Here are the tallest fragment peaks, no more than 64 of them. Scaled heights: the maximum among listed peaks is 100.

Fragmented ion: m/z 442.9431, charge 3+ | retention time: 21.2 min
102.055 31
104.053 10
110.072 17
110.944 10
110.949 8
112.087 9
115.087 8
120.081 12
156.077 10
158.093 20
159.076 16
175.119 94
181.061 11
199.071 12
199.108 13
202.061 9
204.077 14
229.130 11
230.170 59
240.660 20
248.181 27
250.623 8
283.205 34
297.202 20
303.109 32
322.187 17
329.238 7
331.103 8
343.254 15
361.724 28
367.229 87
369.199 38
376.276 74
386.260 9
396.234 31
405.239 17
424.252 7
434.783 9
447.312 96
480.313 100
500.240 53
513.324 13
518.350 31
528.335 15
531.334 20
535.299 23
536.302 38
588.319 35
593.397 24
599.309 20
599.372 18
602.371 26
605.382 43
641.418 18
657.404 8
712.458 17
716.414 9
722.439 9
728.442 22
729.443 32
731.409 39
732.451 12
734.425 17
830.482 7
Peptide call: [+229.1629]-HLLESAAK[+229.1629]
Probability correct: 0.99
Monoisotopic mass: 1325.8073 Da
Precursor error: +0.1 ppm
Taxon: Oceanidesulfovibrio marinus
Observed mass: 1325.807 Da
Stretches of unproven order: none
Assigned peaks: y1 (376.276); y2 (447.312); y3 (518.350); y4 (605.382); y5 (734.425); b1 (367.229); b2 (480.313); b2++ (240.660); b3 (593.397); b3++ (297.202); b4 (722.439); b4++ (361.724); b5++ (405.239); y5-H2O (716.414); y6-NH3 (830.482); b5-H2O++ (396.234); E immonium (102.055); H immonium (110.072); whole tag (230.170)

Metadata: Sample species: Oceanidesulfovibrio marinus. Digested with trypsin. Spectra from Q Exactive Plus, fragmentation method HCD.